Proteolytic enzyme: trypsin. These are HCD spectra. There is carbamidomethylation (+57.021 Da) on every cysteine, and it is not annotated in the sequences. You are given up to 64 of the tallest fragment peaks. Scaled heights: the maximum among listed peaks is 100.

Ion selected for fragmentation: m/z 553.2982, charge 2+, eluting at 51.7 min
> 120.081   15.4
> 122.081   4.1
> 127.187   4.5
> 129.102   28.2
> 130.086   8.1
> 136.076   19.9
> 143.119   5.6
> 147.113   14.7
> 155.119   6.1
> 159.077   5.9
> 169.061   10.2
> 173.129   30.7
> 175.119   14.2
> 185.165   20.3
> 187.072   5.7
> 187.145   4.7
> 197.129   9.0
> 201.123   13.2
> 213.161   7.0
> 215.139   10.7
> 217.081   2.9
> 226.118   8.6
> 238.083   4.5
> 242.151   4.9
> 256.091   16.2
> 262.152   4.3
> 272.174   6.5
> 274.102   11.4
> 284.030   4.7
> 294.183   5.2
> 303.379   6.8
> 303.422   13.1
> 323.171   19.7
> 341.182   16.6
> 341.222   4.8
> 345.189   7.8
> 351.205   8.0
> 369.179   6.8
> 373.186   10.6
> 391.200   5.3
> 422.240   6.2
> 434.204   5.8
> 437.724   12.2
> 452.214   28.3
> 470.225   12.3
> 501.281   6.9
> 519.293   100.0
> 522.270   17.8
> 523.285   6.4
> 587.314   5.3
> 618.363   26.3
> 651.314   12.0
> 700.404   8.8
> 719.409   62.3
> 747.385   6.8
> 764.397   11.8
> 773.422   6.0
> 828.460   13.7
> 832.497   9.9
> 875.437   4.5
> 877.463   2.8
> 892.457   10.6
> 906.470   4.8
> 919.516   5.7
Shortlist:
#1 EGSITVPAGFK 0.99
Chemical formula: C50H80N12O16; Precursor error: +0.3 ppm; Explained intensity: 57%; Cleavages seen: 9 of 10; Order not shown by the fragments: E1-G2
Annotated peaks: 120.081 is Imm-F, 129.102 is y1-H2O, 130.086 is y1-NH3, 147.113 is y1, 159.077 is a2, 169.061 is b2-H2O, 173.129 is internal SI-CO, 187.072 is b2, 187.145 is internal IT-CO, 197.129 is internal VP, 201.123 is internal SI, 215.139 is internal IT, 226.118 is internal PAG, 256.091 is b3-H2O, 274.102 is b3, 294.183 is y2, 351.205 is y3, 369.179 is b4-H2O, 373.186 is internal PAGF, 422.240 is y4, 470.225 is b5-H2O, 519.293 is y5, 587.314 is b6, 618.363 is y6, 719.409 is y7, 832.497 is y8, 919.516 is y9